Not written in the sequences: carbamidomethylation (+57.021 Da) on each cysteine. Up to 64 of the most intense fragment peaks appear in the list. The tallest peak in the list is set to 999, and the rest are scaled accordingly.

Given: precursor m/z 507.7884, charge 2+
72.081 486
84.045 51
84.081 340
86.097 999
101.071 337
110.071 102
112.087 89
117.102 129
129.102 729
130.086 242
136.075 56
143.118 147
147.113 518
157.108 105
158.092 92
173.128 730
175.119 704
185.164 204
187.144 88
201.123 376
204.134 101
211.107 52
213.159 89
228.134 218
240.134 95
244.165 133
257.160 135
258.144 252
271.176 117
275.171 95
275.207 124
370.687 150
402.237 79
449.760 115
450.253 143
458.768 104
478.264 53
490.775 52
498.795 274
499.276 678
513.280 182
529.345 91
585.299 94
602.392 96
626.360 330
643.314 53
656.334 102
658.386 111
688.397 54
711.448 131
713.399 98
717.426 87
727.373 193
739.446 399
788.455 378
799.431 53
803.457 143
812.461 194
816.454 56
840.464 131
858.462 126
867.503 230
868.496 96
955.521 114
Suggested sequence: RAEEVAALR
Confidence in the match: 99%
Other contenders: n/a
PTMs: none
Molecular formula: C42H75N15O14
Precursor mass error: +0.4 ppm
Share of listed intensity explained: 33%
Precursor neutral mass: 1013.562 Da
Stretches of unproven order: A2-E3
Identified fragments: 72.081: imm V, 84.045: imm E-H2O, 86.097: imm L/I, 112.087: imm R-NH3, 157.108: y1-H2O, 158.092: y1-NH3, 175.119: y1, 271.176: y2-NH3, 499.276: parent-NH3^2+, 529.345: y5, 585.299: b5, 656.334: b6, 658.386: y6, 727.373: b7, 812.461: a8, 840.464: b8, 858.462: y8

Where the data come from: Cleavage enzyme: trypsin.